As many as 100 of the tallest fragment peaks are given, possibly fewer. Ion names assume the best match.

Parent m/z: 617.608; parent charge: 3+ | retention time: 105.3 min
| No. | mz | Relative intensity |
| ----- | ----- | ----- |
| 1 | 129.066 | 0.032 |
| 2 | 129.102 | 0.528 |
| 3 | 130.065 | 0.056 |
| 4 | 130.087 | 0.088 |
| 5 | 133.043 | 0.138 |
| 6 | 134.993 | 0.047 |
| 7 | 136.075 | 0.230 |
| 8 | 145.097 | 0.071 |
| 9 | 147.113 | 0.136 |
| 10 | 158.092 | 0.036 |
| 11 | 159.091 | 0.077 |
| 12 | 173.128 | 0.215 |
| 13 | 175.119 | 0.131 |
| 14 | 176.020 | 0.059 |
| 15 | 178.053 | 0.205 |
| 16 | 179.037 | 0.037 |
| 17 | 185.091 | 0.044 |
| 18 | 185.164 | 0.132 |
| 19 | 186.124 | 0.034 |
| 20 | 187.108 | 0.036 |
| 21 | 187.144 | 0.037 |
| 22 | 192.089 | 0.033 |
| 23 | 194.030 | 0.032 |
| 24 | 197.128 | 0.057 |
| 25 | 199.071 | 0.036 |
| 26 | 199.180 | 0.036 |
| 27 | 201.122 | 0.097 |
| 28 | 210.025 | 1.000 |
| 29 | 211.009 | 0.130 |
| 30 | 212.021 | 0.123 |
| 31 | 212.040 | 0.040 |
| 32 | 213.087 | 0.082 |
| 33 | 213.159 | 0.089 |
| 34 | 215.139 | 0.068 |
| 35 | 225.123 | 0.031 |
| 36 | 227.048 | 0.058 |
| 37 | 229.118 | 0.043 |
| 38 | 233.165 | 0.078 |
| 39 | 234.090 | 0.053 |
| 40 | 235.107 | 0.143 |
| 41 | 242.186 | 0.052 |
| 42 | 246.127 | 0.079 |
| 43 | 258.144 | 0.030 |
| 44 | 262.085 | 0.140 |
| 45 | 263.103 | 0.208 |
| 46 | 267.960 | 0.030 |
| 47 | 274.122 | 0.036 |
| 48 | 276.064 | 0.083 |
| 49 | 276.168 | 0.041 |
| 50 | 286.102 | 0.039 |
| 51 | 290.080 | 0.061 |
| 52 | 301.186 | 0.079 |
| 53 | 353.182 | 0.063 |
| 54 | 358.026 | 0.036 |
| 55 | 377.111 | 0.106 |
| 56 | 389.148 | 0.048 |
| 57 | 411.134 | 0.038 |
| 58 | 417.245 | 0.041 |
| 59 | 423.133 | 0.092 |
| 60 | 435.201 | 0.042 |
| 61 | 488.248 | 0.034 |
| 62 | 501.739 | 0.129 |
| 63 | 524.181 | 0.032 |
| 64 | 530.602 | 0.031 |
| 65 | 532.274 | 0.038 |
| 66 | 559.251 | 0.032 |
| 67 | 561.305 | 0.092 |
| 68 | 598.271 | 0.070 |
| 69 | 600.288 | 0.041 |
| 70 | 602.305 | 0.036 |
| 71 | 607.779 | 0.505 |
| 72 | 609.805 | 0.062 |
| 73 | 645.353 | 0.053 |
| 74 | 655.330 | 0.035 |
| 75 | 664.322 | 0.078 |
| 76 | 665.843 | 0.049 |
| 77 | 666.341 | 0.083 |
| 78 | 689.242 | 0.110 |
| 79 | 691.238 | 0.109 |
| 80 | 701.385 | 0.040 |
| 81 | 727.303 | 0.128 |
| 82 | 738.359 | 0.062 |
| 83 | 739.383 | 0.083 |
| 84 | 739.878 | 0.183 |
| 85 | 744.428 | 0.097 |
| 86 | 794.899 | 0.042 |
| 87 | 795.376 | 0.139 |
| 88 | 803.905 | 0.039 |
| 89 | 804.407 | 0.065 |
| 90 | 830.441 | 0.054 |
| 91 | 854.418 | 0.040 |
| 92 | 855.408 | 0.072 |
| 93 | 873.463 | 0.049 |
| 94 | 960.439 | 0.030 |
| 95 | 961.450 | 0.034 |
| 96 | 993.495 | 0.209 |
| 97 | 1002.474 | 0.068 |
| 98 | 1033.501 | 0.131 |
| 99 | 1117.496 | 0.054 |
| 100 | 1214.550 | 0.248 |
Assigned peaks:
- 147.113: y1 +K
- 435.201: y3 +C[Carbamidomethyl]Q
- 598.271: y4 +Y
- 727.303: y5 +E
- 855.408: y6 +K
- 1002.474: y7 +F
- 501.739: y7^2
- 1117.496: y8 +D
- 559.251: y8^2
- 1214.550: y9 +P
- 607.779: y9^2
- 664.322: y10^2 +L
- 795.376: y12^2 +DF
- 262.085: b2 +TC[Carbamidomethyl]
- 377.111: b3 +D
- 524.181: b4 +F
- 129.102: y1-H2O
- 130.087: y1-NH3
- 258.144: y2-NH3
- 234.090: a2
- 423.133: internal C[Carbamidomethyl]DF
- 488.248: internal PDFK
- 133.043: imm. C(cam)
- 136.075: imm. Y
Best hit: TC[Carbamidomethyl]DFLPDFKEYC[Carbamidomethyl]QK
Posterior probability: 99%
Mods: carbamidomethylation on C2 and carbamidomethylation on C12
Chemical formula: C82H119N19O26S2
Calculated monoisotopic mass: 1849.8015 Da
Cleavages seen: 11 of 13
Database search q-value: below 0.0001
Source protein: Serpin B8 (SERPINB8, P50452)
Protein positions: 97-110
Stretches of unproven order: T1-C2, C12-Q13

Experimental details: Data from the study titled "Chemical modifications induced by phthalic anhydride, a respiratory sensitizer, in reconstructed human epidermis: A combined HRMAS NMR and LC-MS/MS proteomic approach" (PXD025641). Sample organism: Homo sapiens. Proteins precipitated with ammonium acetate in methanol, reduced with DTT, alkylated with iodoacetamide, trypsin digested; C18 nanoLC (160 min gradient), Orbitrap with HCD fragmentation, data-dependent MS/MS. Sample details: material: reconstructed human epidermis. Protein digestion was performed with trypsin. Acquisition was done on Q Exactive HF.